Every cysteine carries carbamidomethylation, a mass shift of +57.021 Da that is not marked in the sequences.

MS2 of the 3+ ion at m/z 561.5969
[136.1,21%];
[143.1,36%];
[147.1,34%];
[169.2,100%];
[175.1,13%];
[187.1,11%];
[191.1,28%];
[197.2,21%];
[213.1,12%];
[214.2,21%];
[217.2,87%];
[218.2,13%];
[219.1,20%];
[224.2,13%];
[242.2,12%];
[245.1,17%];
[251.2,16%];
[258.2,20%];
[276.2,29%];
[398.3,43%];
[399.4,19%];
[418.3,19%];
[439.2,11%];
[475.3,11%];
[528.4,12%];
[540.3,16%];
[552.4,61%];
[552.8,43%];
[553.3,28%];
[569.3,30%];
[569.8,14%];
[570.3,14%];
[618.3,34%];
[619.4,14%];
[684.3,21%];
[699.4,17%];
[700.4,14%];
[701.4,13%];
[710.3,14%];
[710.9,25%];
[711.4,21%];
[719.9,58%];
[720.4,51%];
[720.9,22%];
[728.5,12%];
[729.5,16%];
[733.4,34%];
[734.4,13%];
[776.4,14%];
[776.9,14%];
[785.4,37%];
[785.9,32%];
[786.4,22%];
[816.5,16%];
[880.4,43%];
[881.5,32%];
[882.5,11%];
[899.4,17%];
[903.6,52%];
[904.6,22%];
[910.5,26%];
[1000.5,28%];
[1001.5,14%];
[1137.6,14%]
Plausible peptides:
- IMATEHTAEFFEEK	0.99
Molecular formula: C75H111N17O25S
Error: +1.8 ppm
Intensity explained: 30%
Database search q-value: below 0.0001
From protein: Carbamoyl phosphate synthase arginine-specific large chain (Nmar_1085, A9A4K3)
Position in protein: 969-982
Order not shown by the fragments: T4-E5, A8-E9, F11-E12
Fragment assignments:
[136.1,21%] (unknown);
[143.1,36%] (unknown);
[147.1,34%] (y1);
[169.2,100%] (unknown);
[175.1,13%] (unknown);
[187.1,11%] (unknown);
[191.1,28%] (unknown);
[197.2,21%] (unknown);
[213.1,12%] (unknown);
[214.2,21%] (unknown);
[217.2,87%] (a2);
[218.2,13%] (unknown);
[219.1,20%] (unknown);
[224.2,13%] (unknown);
[242.2,12%] (unknown);
[245.1,17%] (b2);
[251.2,16%] (unknown);
[258.2,20%] (y2-18);
[276.2,29%] (y2);
[398.3,43%] (unknown);
[399.4,19%] (unknown);
[418.3,19%] (unknown);
[439.2,11%] (unknown);
[475.3,11%] (unknown);
[528.4,12%] (unknown);
[540.3,16%] (unknown);
[552.4,61%] (y4);
[552.8,43%] (unknown);
[553.3,28%] (unknown);
[569.3,30%] (y9(2+));
[569.8,14%] (unknown);
[570.3,14%] (unknown);
[618.3,34%] (unknown);
[619.4,14%] (unknown);
[684.3,21%] (y11(2+));
[699.4,17%] (y5);
[700.4,14%] (unknown);
[701.4,13%] (unknown);
[710.3,14%] (unknown);
[710.9,25%] (unknown);
[711.4,21%] (unknown);
[719.9,58%] (y12(2+));
[720.4,51%] (unknown);
[720.9,22%] (unknown);
[728.5,12%] (unknown);
[729.5,16%] (unknown);
[733.4,34%] (unknown);
[734.4,13%] (unknown);
[776.4,14%] (unknown);
[776.9,14%] (unknown);
[785.4,37%] (y13(2+));
[785.9,32%] (unknown);
[786.4,22%] (unknown);
[816.5,16%] (unknown);
[880.4,43%] (unknown);
[881.5,32%] (unknown);
[882.5,11%] (unknown);
[899.4,17%] (y7);
[903.6,52%] (unknown);
[904.6,22%] (unknown);
[910.5,26%] (unknown);
[1000.5,28%] (y8);
[1001.5,14%] (y8 iso1);
[1137.6,14%] (y9)

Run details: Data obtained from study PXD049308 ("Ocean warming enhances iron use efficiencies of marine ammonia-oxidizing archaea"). Source organism: Nitrosopumilus maritimus SCM1. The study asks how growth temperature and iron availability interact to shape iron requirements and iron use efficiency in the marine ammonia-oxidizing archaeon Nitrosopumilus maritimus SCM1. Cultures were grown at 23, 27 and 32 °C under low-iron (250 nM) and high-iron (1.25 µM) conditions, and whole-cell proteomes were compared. Sample conditions: strain: SCM1; material: whole cells; medium: trace metal clean medium with 1 mM ammonia. Proteins were cut into peptides with trypsin. These spectra were measured on Orbitrap Fusion. Fragment masses are of low resolution, good to about 0.5 m/z.